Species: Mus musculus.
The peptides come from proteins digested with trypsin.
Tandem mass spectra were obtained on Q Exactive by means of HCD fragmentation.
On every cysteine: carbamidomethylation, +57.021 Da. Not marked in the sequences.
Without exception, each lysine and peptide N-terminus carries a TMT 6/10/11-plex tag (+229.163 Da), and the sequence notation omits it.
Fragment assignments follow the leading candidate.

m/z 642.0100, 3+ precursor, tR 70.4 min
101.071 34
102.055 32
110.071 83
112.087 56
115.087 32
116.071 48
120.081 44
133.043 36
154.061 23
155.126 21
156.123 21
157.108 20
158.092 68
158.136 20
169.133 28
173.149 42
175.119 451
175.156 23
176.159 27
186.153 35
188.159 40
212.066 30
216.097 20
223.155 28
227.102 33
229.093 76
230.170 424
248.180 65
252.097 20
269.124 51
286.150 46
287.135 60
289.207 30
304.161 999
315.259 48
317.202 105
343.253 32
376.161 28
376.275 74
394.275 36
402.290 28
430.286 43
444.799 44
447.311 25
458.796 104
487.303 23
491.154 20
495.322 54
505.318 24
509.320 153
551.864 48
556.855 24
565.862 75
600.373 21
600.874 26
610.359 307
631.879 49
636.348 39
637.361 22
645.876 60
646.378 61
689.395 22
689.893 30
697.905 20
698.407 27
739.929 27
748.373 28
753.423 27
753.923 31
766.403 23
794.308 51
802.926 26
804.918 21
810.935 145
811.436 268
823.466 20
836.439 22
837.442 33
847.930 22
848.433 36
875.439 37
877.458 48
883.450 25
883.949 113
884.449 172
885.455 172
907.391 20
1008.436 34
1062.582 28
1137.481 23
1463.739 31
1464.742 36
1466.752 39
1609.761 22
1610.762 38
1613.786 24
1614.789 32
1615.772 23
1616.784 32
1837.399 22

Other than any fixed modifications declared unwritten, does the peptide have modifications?
No, there is none to report.

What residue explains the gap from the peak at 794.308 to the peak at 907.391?
Difference 113.083, in line with leucine or isoleucine (L/I) (residue mass 113.084).

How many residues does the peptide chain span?
It contains 12 residues.

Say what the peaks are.
  101.07 immonium Q
  102.06 immonium E
  112.09 immonium R-NH3
  133.04 immonium C(cam)
  157.11 y1-H2O
  158.09 y1-NH3
  175.12 y1
  216.10 int SQ
  230.17 cleaved tag
  286.15 y2-H2O
  287.14 y2-NH3
  289.21 a1
  304.16 y2
  317.20 b1
  394.28 b3++
  402.29 a2
  430.29 b2
  458.80 b4++
  487.30 int KE
  491.15 int CSQD
  509.32 b5++
  556.86 b6-H2O++
  565.86 b6++
  637.36 b7-NH3++
  645.88 b7++
  646.38 b7++ isotope
  689.40 b8++
  689.89 b8++ isotope
  753.42 b9++
  753.92 b9++ isotope
  794.31 y6
  810.94 b10++
  811.44 b10++ isotope
  907.39 y7
  1008.44 y8
  1137.48 y9

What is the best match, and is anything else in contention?
SIKETICSQDER
Assignment confidence: 0.99

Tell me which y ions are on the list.
y1, y2, y6, y7, y8 and y9.

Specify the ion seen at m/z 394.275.
m/z: 394.275 | Ion: b3++ | Description: the first 3 residues (SIK), charge 2+

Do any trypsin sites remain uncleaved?
Total missed: 1 (after K3).